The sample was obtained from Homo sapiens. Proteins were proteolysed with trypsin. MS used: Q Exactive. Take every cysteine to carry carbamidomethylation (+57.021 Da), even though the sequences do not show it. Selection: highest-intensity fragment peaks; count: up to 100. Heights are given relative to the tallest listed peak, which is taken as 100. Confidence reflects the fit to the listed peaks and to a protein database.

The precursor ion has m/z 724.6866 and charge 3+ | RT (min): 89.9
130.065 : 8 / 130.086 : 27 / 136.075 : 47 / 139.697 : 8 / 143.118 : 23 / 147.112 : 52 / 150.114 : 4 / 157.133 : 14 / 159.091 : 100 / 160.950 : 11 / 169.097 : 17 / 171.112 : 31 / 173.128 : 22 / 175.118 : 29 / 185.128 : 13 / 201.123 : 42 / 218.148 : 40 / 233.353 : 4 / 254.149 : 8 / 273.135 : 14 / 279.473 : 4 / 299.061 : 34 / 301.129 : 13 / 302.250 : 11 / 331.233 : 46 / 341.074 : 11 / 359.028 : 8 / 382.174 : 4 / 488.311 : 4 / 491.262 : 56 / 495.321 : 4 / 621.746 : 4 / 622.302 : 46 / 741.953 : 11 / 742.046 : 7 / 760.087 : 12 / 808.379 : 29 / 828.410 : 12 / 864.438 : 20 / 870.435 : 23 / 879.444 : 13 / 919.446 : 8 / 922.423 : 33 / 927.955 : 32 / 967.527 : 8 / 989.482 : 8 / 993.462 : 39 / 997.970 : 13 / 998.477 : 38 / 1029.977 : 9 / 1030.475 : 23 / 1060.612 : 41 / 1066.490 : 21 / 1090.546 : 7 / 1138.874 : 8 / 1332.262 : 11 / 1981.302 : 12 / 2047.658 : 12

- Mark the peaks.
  {"147.112": "y1", "218.148": "y2", "331.233": "y3", "491.262": "y4", "622.302": "y5", "808.379": "y6", "922.423": "y7", "993.462": "y8", "870.435": "y15 2+", "927.955": "y16 2+", "1029.977": "y18 2+", "171.112": "b2", "1066.490": "b10", "130.086": "y1-NH3", "201.123": "y2-NH3", "254.149": "b3-CH4SO", "143.118": "a2", "157.133": "internal LA-CO", "185.128": "internal LA", "273.135": "internal NW-CO", "301.129": "internal NW", "136.075": "imm Y", "159.091": "imm W"}

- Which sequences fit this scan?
  LGM(+15.99)DGYRGISLANWMCLAK (99%)

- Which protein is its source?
  Lysozyme C (LYZ, P61626), residues 33 to 51.

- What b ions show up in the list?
  b2 and b10.

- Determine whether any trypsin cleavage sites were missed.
  1 found, after R7.